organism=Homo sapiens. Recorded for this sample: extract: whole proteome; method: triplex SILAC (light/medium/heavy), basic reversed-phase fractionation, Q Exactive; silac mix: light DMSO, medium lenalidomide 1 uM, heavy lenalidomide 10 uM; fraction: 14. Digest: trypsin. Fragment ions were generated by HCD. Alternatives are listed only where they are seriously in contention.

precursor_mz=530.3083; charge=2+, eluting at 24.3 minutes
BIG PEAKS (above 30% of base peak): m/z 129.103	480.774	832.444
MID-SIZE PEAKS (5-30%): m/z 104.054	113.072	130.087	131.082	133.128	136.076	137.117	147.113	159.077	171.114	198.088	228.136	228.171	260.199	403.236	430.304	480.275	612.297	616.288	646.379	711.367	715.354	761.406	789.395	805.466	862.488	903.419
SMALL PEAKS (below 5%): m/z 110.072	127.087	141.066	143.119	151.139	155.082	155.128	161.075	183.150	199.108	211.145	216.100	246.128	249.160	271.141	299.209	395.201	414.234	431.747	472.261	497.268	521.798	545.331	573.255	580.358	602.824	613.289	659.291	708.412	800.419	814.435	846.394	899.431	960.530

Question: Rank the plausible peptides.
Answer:
1. VKADTN(deam)GIIK (very high)

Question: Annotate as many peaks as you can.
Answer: y1 = 147.11, y2 = 260.20, y4 = 430.30, y5 = 545.33, y6 = 646.38, y7 = 761.41, y8 = 832.44, y9 = 960.53, y9 2+ = 480.77, b2 = 228.17, b3 = 299.21, b4 = 414.23, b8 = 800.42, y1-H2O = 129.10, y1-NH3 = 130.09, y8-H2O = 814.44, y9-NH3 2+ = 472.26, b2-NH3 = 211.15, b6-H2O = 612.30, b6-NH3 = 613.29, parent-NH3 2+ = 521.80

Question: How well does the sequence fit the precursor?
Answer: Compared with the calculated m/z (530.3059), the error amounts to +4.6 ppm.